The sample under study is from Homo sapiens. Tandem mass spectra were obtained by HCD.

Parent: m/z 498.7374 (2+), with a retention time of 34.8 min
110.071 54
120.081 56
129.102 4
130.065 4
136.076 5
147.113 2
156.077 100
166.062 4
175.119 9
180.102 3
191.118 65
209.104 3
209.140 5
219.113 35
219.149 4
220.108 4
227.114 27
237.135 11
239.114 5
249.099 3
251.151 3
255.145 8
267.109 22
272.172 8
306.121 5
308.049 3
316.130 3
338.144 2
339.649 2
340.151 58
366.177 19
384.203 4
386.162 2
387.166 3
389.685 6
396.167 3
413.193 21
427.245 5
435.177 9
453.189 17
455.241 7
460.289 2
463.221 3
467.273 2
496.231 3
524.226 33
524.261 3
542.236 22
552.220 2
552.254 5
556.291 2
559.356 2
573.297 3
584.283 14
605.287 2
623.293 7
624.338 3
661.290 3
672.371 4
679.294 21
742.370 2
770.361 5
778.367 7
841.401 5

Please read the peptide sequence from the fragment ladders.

The precursor m/z of 498.7374 at charge 2+ translates to a neutral mass of 995.460 Da.

y ladder as read from the C-terminus, with water plus a proton (19.018) as the base:
y1 156.077: +137.059 = H
y2 227.114: +71.037 = A
y3 413.193: +186.079 = W
y4 542.236: +129.043 = E
y5 679.294: +137.058 = H
y6 778.367: +99.073 = V
From the end of the y ladder to the whole peptide (MH+): 218.10 = a gap, perhaps A + F

b series from the N-terminal end, starting value H+ (1.007):
b2 219.113: +218.106 = a gap, perhaps A + F
b4 455.241: +236.128 = a gap, perhaps H + V
b5 584.283: +129.042 = E
b6 770.361: +186.078 = W
b7 841.401: +71.040 = A
Step from the last b ion to MH+ less water: 137.06 = H

Reading, N- to C-terminus: <218.106>VHEWAH (unresolved stretches are given as masses).

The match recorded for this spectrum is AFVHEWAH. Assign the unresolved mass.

218.106 Da is AF, whose residues add up to 218.106.
Whole peptide: calculated 995.461 Da, measured 995.460.

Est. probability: 99%
Peak assignments: 156.077 [y1], 227.114 [y2], 413.193 [y3], 542.236 [y4], 679.294 [y5], 340.151 [y5(2+)], 778.367 [y6], 389.685 [y6(2+)], 463.221 [y7(2+)], 219.113 [b2], 455.241 [b4], 584.283 [b5], 770.361 [b6], 841.401 [b7], 209.104 [y2-H2O], 524.226 [y4-H2O], 661.290 [y5-H2O], 191.118 [a2], 427.245 [a4], 556.291 [a5], 742.370 [a6], 209.140 [internal VH-CO], 237.135 [internal VH], 239.114 [internal HE-CO], 249.099 [internal HE-H2O], 267.109 [internal HE], 316.130 [internal EW], 366.177 [internal VHE], 384.203 [internal FVH], 387.166 [internal EWA], 435.177 [internal HEW-H2O], 453.189 [internal HEW], 552.254 [internal VHEW], 110.071 [imm. H], 120.081 [imm. F]